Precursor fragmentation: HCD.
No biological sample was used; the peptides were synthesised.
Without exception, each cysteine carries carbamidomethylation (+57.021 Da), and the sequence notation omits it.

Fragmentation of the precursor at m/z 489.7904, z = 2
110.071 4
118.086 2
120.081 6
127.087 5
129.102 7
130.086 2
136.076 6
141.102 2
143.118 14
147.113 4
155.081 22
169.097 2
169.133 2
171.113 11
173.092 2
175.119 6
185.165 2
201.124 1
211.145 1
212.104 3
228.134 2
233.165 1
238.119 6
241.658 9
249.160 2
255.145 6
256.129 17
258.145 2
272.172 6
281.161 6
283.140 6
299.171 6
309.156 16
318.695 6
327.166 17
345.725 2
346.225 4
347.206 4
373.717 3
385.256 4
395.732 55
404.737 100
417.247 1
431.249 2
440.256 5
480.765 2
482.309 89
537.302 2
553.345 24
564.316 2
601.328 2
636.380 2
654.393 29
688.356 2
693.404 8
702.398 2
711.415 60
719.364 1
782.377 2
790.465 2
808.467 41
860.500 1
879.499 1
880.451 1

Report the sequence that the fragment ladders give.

The neutral mass calculated from the precursor m/z 489.7904 and charge 2+ is 977.566 Da.

y series read C-terminus first; origin at water plus a proton (19.018):
y1 175.119: +156.101 = R
y2 272.172: +97.053 = P
y3 385.256: +113.084 = L/I
y4 482.309: +97.053 = P
y5 553.345: +71.036 = A
y6 654.393: +101.048 = T
y7 711.415: +57.022 = G
y8 808.467: +97.052 = P
y9 879.499: +71.032 = A
The whole peptide (MH+) lies 99.07 above the last y ion, matching V

The peptide matched here is VAPGTAPLPR; its mass is calculated as 977.566 Da. Telling L from I takes more than these masses.

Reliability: 0.99
Fragment matches: 127.09 is internal PG-CO, 141.10 is internal AP-CO, 143.12 is a2, 155.08 is internal PG, 169.10 is internal AP, 171.11 is b2, 173.09 is internal TA, 175.12 is y1, 211.15 is internal PL, 238.12 is internal PGT-H2O, 255.15 is y2-NH3, 256.13 is internal PGT, 272.17 is y2, 318.70 is y6-H2O++, 327.17 is internal APGT, 347.21 is y7-H2O++, 385.26 is y3, 395.73 is y8-H2O++, 404.74 is y8++, 431.25 is y9-H2O++, 440.26 is y9++, 482.31 is y4, 537.30 is internal PGTAPL, 553.35 is y5, 636.38 is y6-H2O, 654.39 is y6, 693.40 is y7-H2O, 711.42 is y7, 808.47 is y8, 879.50 is y9